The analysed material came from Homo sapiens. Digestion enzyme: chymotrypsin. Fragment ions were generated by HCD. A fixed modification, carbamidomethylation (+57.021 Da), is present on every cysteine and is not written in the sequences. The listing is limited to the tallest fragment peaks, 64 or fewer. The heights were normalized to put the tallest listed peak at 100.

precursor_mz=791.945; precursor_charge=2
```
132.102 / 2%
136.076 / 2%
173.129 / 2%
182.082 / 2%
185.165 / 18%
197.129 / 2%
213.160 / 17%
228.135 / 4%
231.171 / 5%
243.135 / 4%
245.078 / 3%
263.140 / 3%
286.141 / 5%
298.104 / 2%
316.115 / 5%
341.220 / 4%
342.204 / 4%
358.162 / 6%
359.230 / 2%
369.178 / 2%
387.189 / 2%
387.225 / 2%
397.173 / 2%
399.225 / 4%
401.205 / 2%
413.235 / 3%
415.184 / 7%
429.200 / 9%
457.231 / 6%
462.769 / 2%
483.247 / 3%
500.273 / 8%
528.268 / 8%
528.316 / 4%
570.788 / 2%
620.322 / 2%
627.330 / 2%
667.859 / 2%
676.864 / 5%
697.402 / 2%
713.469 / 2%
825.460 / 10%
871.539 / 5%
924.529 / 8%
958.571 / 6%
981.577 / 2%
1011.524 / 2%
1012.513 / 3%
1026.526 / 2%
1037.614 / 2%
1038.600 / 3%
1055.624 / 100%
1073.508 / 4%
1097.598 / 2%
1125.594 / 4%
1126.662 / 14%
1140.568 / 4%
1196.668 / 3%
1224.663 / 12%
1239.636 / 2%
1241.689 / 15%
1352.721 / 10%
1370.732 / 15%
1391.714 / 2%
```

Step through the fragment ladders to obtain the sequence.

Given a precursor m/z of 791.945 and a charge of 2+, the neutral mass equals 1581.875 Da.

y series | from C-terminus | start H2O + H+ (19.018):
y1 132.102: +113.084 = L/I
y2 231.171: +99.069 = V
y3 359.230: +128.059 = Q
y 713.469: +354.239 = a gap (residues unknown)
y 871.539: +158.070 = possibly A + S, or G + T
y 958.571: +87.032 = S
y 1055.624: +97.053 = P
y 1126.662: +71.038 = A
y 1241.689: +115.027 = D
y 1370.732: +129.043 = E
Mass difference, last y ion to MH+: 212.15 = possibly L/I + V

From the N-terminus, the b series, with one proton (1.007) as its origin:
b2 213.160: +212.153 = possibly L/I + V
b3 342.204: +129.044 = E
b4 457.231: +115.027 = D
b5 528.268: +71.037 = A
b 1026.526: +498.258 = a gap (residues unknown)
b 1125.594: +99.068 = V
b 1224.663: +99.069 = V
b 1352.721: +128.058 = Q
End of the b ladder to MH+ - H2O: 212.15 = possibly L/I + V

The complement of y 713.469 lies 156.11 from b 1026.526: R

Combined: [212.153 Da]EDAPS[158.070 Da]RVVQVL. These steps give only the mass of each gap. Any L could be I.

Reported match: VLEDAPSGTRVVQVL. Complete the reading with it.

Gap 212.153 -> VL (212.152)
Gap 158.070 -> GT (158.069)
Calculated mass 1581.873 Da; observed 1581.875 Da.

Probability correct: 0.99
Peak labels:
1055.624 → y10
185.165 → a2
213.160 → b2
1241.689 → y12
1370.732 → y13
1126.662 → y11
1224.663 → b12
1352.721 → b13
429.200 → int LEDA
500.273 → a5
528.268 → b5
358.162 → int LED
457.231 → b4
958.571 → y9
316.115 → int EDA
231.171 → y2
676.864 → b13++
871.539 → y8
342.204 → b3
528.316 → y10++
243.135 → int LE
1125.594 → b11
228.135 → int VQ
341.220 → y3-H2O
1038.600 → y10-NH3
1196.668 → a12
245.078 → int ED
132.102 → y1
1026.526 → b10
713.469 → y6
1097.598 → a11
298.104 → int EDA-H2O
1037.614 → y10-H2O
359.230 → y3
667.859 → b13-H2O++